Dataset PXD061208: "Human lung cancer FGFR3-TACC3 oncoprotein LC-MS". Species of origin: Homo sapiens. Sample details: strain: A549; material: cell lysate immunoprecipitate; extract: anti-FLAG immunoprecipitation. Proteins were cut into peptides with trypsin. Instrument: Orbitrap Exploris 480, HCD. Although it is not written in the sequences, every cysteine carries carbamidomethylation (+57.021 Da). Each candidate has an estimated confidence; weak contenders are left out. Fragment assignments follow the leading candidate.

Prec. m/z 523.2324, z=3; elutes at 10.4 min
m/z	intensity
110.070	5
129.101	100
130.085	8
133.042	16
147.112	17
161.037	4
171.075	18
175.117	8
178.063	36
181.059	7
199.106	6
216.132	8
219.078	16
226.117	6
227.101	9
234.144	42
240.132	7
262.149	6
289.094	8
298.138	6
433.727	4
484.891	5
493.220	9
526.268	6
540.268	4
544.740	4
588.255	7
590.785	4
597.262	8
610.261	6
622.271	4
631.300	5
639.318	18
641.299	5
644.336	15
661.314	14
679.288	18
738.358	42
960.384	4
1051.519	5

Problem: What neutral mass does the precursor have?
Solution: In daltons, 1566.675, from (m/z − 1.00728) × 3.

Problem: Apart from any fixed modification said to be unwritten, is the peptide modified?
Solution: Modifications to report: none.

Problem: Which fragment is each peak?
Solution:
ion	m/z
y1 +K	147.112
y2 +S	234.144
y5 +GSD	493.220
y6 +E	622.271
y7 +G	679.288
y11^2	597.262
y12^2 +K	661.314
y13^3 +M	484.891
b11^2	610.261
y1-H2O	129.101
y1-NH3	130.085
y2-H2O	216.132
y11-H2O^2	588.255
a2	219.078

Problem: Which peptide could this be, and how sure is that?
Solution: DMKEQEKGEGSDSK
Assignment confidence: confident